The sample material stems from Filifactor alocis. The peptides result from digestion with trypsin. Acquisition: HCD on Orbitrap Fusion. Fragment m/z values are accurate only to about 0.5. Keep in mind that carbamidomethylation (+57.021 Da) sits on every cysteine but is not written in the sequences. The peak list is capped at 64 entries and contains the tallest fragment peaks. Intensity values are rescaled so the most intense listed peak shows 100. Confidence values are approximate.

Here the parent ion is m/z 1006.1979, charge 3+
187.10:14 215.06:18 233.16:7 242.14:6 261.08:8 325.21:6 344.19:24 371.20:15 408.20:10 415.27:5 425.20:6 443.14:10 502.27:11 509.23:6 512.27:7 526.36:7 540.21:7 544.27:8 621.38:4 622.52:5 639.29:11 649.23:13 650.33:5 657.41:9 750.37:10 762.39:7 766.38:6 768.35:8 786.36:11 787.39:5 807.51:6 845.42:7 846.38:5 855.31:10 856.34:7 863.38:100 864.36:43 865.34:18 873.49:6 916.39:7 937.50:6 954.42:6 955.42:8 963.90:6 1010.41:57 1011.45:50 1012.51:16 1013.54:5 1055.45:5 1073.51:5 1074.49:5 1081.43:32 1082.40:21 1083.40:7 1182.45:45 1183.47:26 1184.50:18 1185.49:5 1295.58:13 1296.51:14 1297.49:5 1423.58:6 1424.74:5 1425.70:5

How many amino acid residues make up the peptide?
Number of residues: 26.

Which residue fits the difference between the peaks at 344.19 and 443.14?
The gap comes to 98.95. The residue that fits is valine (V), residue mass 99.07.

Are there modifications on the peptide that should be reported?
No.

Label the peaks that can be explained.
863.38 is y7+, 1010.41 is y8+, 1182.45 is y10+, 864.36 is y7+ isotope, 1081.43 is y9+, 1183.47 is y10+ isotope, 344.19 is b3+, 1082.40 is y9+ isotope, 215.06 is b2+, 371.20 is y3+, 187.10 is a2+, 1295.58 is y11+, 786.36 is b7+, 639.29 is b6-H2O+, 502.27 is y4+, 443.14 is b4+, 855.31 is b8-H2O+, 657.41 is b6+, 544.27 is b5+, 768.35 is b7-H2O+, 856.34 is b8-H2O+ isotope, 1423.58 is y12+, 954.42 is b9-H2O+, 873.49 is b8+, 425.20 is b4-H2O+, 766.38 is y6+, 787.39 is b7+ isotope, 1055.45 is b10-H2O+, 1424.74 is y12+ isotope, 1073.51 is b10+

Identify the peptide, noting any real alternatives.
TLEVTLESVTPYFLQLTAFPTYMPVR
Confidence: confident

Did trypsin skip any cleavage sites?
None were missed.

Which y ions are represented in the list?
y3, y4, y6, y7, y8, y9, y10, y11 and y12.